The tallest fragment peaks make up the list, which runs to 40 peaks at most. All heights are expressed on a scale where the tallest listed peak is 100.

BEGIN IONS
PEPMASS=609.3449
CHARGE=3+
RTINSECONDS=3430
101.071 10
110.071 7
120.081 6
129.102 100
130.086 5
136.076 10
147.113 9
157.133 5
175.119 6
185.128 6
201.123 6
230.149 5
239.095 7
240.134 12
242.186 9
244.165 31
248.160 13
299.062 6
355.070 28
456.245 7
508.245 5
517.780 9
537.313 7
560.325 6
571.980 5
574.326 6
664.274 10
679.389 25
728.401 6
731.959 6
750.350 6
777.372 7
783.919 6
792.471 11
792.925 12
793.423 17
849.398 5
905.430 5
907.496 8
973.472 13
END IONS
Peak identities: 129.102 -> y1-H2O, 130.086 -> y1-NH3, 136.076 -> imm. Y, 147.113 -> y1, 201.123 -> y2-NH3, 242.186 -> b2, 517.780 -> b8++, 537.313 -> y4, 574.326 -> b9++, 679.389 -> y6, 728.401 -> y12++, 783.919 -> y13-H2O++, 792.471 -> y7, 792.925 -> y13++, 793.423 -> y13++ isotope, 907.496 -> y8
Sequence: LKEKYEKDIAAYRAK [firm, 99%]
Modified residues: none
Theoretical neutral mass: 1825.0098 Da
Error: +1.7 ppm
Bond coverage: 7 of 14
Neutral mass: 1825.013 Da

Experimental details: The sample analysed here came from Homo sapiens. The sample: strain: primary erythroid progenitor (CFU-E) cells; material: whole cell lysate; clinical group: healthy donor; treatment: unstimulated, growth factor deprived; method: label-free LC-MS/MS, Q Exactive. The sample was digested using trypsin. How were the ions fragmented? By HCD.